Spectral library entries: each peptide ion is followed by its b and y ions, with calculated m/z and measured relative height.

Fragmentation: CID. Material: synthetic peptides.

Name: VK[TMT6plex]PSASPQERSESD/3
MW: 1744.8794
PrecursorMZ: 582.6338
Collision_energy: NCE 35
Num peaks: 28
221.077 7 y2
321.213 2 b4 2+
350.119 1 y3
356.731 18 b5 2+
400.247 31 b6 2+
437.151 3 y4
448.774 4 b7 2+
457.334 56 b2
474.207 44 y8 2+
512.803 5 b8 2+
517.723 18 y9 2+
553.241 7 y10 2+
554.386 3 b3
593.253 3 y5
641.418 2 b4
645.284 100 y12 2+
655.375 5 b10 2+
698.891 4 b11 2+
712.456 9 b5
722.295 2 y6
763.412 33 b12 2+
799.488 18 b6
806.928 9 b13 2+
823.913 1 y13 2+
850.354 1 y7
947.406 23 y8
1034.438 8 y9
1105.476 2 y10

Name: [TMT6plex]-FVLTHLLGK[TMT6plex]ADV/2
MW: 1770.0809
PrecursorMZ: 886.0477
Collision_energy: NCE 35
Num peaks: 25
377.239 7 b1
416.260 3 y6 2+
470.795 4 b6 2+
476.307 10 b2
527.337 3 b7 2+
541.332 4 y8 2+
555.847 7 b8 2+
589.391 12 b3
591.856 2 y9 2+
661.408 6 y4
690.439 11 b4
697.932 50 y11 2+
718.430 12 y5
734.476 27 b9 2+
769.995 70 b10 2+
827.498 100 b5
831.514 16 y6
940.582 13 b6
944.598 12 y7
1053.666 9 b7
1081.657 11 y8
1110.687 3 b8
1182.704 11 y9
1295.788 7 y10
1394.857 4 y11

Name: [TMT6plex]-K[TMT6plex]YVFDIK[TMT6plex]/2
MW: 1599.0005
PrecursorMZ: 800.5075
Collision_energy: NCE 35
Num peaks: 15
376.276 34 y1
425.765 1 y5 2+
489.360 83 y2
556.331 11 b5 2+
587.428 16 b1
604.387 5 y3
612.873 2 b6 2+
750.491 9 b2
751.455 12 y4
849.560 9 b3
850.524 8 y5
996.628 6 b4
1013.587 17 y6
1111.655 100 b5
1224.739 8 b6

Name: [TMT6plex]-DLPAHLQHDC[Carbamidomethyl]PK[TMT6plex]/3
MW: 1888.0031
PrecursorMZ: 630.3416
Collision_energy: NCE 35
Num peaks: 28
188.642 1 y1 2+
317.183 3 y3 2+
345.197 26 b1
376.276 41 y1
382.219 78 b5 2+
438.761 45 b6 2+
443.226 77 y5 2+
458.281 34 b2
473.328 96 y2
502.790 100 b7 2+
507.255 17 y6 2+
555.334 18 b3
563.797 48 y7 2+
571.319 53 b8 2+
626.371 3 b4
633.359 19 y3
708.848 53 b10 2+
716.372 18 y10 2+
748.386 81 y4
757.375 6 b11 2+
763.430 66 b5
772.914 29 y11 2+
876.514 47 b6
885.445 59 y5
1004.573 36 b7
1013.504 11 y6
1126.588 2 y7
1256.658 1 b9

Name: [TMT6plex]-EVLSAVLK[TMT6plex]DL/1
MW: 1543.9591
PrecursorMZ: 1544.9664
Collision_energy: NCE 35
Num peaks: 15
458.281 1 b2
571.365 5 b3
604.387 5 y3
658.397 6 b4
717.471 10 y4
729.434 13 b5
816.539 5 y5
828.503 22 b6
887.576 4 y6
941.587 15 b7
974.608 8 y7
1087.692 6 y8
1186.761 12 y9
1298.845 48 b8
1413.872 100 b9